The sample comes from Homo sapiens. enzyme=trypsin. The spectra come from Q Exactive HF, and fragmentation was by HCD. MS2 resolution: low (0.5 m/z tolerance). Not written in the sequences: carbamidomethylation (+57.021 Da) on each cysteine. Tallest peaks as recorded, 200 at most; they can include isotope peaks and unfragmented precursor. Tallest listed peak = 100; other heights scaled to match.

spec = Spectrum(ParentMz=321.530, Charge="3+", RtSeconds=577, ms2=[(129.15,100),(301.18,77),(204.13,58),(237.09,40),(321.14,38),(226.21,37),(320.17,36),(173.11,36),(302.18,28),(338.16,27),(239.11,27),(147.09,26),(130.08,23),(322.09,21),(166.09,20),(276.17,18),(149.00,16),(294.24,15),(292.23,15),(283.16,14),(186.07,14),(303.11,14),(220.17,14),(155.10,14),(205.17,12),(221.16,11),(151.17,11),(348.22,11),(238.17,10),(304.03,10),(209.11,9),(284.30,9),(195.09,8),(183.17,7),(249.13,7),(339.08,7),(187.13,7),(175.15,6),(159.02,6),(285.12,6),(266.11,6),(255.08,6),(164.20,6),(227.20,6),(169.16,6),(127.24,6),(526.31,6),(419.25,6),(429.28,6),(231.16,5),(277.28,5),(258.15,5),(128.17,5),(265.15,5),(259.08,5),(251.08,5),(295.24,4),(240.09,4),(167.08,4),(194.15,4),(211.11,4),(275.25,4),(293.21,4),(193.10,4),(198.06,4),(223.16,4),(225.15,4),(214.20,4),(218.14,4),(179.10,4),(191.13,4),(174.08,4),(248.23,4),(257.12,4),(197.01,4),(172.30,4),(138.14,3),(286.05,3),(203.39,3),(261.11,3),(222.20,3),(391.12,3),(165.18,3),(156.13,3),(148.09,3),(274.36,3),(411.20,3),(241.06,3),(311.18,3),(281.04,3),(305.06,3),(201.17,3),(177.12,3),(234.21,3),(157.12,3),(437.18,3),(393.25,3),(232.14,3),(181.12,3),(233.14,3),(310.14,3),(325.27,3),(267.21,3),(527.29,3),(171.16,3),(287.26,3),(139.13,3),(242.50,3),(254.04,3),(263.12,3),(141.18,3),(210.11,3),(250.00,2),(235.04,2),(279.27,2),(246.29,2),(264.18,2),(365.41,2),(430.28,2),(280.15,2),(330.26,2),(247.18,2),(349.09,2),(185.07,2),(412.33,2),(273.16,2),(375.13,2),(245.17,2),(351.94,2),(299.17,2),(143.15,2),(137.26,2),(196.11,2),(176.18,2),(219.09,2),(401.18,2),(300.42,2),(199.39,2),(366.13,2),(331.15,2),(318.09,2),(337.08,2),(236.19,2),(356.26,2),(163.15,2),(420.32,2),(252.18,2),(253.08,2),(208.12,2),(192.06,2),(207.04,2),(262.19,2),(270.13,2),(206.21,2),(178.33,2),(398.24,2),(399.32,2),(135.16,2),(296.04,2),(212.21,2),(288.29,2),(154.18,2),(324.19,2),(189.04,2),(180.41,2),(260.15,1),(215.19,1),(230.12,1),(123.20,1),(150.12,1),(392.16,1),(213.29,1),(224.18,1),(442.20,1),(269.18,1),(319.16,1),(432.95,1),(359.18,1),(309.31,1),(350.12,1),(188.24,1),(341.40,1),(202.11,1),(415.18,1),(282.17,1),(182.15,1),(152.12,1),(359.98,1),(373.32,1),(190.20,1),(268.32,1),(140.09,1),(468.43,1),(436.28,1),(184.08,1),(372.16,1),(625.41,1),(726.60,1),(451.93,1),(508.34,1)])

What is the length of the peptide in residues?
9 residues.

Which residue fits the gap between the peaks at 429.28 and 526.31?
Observed difference: 97.03. Matching residue: proline (P). Residue mass: 97.05.

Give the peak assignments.
129.15 = y1-18; 147.09 = y1; 151.17 = y3^2; 186.07 = y2-18; 204.13 = y2; 209.11 = a2; 237.09 = b2; 283.16 = y3-18; 301.18 = y3; 338.16 = b3; 429.28 = y4; 526.31 = y5; 527.29 = y5 iso1

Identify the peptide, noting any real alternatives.
VHTVPKPGK - 0.99

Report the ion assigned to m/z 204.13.
m/z 204.13: y2, the last 2 residues (GK), charge 1+.

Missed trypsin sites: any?
Zero.